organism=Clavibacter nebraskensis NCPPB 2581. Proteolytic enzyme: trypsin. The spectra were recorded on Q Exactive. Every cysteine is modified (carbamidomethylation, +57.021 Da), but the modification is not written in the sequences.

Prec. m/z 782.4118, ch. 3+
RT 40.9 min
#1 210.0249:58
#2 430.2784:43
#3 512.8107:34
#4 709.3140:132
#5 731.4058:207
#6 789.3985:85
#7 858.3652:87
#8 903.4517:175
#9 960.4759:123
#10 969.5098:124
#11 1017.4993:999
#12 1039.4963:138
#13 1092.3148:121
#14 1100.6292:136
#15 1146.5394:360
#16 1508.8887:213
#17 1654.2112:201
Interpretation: VVITKDETTIVEGGGDATEIAAR
Chance of being right: 0.90
Other contenders: nothing close
Calculated mass: 2344.2122 Da
Mass error: +0.6 ppm
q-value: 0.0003
Protein match: Chaperonin GroEL (groEL, A0AAI8ZJ92)
Assigned peaks:
y11 1017.4993
y12 1146.5394
y7 731.4058
y9 903.4517
b10 1100.6292
y10 960.4759
y4 430.2784